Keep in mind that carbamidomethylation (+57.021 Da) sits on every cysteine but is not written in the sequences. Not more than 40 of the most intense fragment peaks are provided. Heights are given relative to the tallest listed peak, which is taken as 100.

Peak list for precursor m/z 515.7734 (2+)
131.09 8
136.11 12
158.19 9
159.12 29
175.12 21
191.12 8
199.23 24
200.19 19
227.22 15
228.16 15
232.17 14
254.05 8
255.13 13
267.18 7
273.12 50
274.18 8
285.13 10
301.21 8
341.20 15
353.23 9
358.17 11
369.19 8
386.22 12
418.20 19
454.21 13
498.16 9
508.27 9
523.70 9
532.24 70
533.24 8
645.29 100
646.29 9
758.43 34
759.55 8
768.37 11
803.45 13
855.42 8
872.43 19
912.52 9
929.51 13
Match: TGNLLNWGR (0.99)
Monoisotopic mass: 1029.5356 Da; Error: -3.2 ppm; Protein's organism: Homo sapiens; Peptide ends: one end was not made by the enzyme
Ions assigned:
* 131.09 = a(2)
* 158.19 = y(1)-17
* 175.12 = y(1)
* 232.17 = y(2)
* 255.13 = b(3)-18
* 273.12 = b(3)
* 358.17 = a(4)
* 369.19 = b(4)-17
* 386.22 = b(4)
* 418.20 = y(3)
* 532.24 = y(4)
* 533.24 = y(4)+i
* 645.29 = y(5)
* 646.29 = y(5)+i
* 758.43 = y(6)
* 759.55 = y(6)+i
* 855.42 = y(7)-17
* 872.43 = y(7)
* 929.51 = y(8)

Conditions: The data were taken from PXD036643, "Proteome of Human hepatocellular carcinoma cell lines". The sample is from Homo sapiens. Recorded for this sample: run type: fraction series; strain: HCCLM3; material: cultured cells; health: hepatocellular carcinoma; medium: DMEM with 10% fetal bovine serum; extract: whole-cell lysate tryptic peptides, high-pH reversed-phase fractionated; fraction: 6. The digesting enzyme was trypsin. Note that the data were acquired on Q Exactive HF with HCD fragmentation. Low-resolution MS/MS; allow 0.5 m/z on fragment masses.